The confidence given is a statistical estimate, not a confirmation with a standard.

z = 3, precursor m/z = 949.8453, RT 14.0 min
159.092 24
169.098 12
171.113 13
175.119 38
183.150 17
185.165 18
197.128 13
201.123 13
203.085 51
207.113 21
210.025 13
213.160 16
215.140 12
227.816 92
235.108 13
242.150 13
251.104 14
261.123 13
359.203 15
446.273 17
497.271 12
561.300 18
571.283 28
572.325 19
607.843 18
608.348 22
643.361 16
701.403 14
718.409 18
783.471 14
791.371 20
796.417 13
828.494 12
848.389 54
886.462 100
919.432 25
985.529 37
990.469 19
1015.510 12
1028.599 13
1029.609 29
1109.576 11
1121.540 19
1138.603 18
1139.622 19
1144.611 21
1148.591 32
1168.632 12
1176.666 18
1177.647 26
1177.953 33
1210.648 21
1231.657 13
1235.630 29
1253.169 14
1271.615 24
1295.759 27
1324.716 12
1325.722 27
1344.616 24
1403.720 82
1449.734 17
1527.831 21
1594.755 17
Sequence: LVGAYTIPSVAAAAIDVSYVPIDDSAIR
Est. probability: 90%
Modified residues: none
Monoisotopic mass: 2846.5066 Da
Matched intensity: 24%
Backbone bonds with an ion: 10 of 27
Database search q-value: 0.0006
Order not fixed by the main ion series: L1-V2, G3-I7, P8-I15, D16-V17, P21-D23, S25-I27
Fragment assignments: 886.462 = y8; 175.119 = y1; 985.529 = y9; 1148.591 = y10; 1235.630 = y11; 718.409 = b7; 185.165 = a2; 561.300 = y5; 1449.734 = y13; 446.273 = y4; 213.160 = b2; 242.150 = int VAA; 497.271 = int PSVAAA

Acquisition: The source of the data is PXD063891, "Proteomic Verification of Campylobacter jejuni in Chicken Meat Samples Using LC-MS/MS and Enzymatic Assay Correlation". Conditions of this sample: material: bacterial colonies isolated from retail chicken meat; medium: selective agar, microaerobic, 37 °C; extract: whole-cell lysate, in-gel trypsin digest. Cleavage enzyme: trypsin. Mass spectrometer used: Orbitrap Exploris 240.